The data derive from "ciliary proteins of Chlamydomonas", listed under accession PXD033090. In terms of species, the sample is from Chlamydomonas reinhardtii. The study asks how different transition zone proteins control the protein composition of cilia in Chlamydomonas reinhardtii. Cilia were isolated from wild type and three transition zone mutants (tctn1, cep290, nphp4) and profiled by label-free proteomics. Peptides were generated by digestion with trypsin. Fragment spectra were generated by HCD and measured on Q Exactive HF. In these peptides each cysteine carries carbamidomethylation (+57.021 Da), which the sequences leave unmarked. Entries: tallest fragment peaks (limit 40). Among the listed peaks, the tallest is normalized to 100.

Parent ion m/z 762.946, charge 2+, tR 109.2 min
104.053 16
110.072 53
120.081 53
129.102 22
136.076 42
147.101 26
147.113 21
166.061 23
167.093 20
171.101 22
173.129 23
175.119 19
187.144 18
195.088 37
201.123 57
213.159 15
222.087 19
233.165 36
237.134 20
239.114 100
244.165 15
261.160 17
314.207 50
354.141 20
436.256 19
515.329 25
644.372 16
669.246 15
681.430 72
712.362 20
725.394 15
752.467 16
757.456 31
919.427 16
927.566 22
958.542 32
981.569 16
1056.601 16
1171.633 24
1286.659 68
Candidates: {"TVLVMSAAAPPAAVVK": "probable"}
Mods: none
Elemental formula: C69H121N17O19S
Theoretical neutral mass: 1523.8745 Da
Protein match: Cilia- and flagella-associated protein 46 (CFAP46, A8ICS9)
Taxon: Chlamydomonas reinhardtii
Neutral mass: 1523.877 Da
Peak assignments: 104.053 = imm(M), 129.102 = y1-18, 147.113 = y1, 173.129 = a2, 201.123 = b2, 314.207 = b3, 436.256 = int. PPAAV, 681.430 = y7, 752.467 = y8, 981.569 = y11